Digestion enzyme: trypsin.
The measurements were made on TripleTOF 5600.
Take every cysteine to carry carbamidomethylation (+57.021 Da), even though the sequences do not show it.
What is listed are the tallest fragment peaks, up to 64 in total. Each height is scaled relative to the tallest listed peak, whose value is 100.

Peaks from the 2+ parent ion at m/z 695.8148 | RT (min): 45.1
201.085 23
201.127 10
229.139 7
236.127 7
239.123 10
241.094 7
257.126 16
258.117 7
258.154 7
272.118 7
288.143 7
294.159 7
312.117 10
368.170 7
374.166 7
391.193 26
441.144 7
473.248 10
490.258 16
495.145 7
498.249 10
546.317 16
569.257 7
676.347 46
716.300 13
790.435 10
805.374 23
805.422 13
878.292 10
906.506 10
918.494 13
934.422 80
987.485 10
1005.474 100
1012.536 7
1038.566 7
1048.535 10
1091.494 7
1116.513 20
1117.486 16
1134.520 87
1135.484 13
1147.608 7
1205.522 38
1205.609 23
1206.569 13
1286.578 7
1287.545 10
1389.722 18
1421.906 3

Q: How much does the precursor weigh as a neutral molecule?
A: That works out to 1389.615 Da: (m/z − 1.00728) × 2.

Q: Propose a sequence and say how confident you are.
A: NAAEAEEWVSER (99%)

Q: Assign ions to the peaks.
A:
y3	391.193
y4	490.258
y5	676.347
y6	805.374
y7	934.422
y8	1005.474
y9	1134.520
y10	1205.522
b3	257.126
y3-17	374.166
y9-18	1116.513
y9-17	1117.486
int. AE	201.085

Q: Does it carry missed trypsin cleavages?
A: None.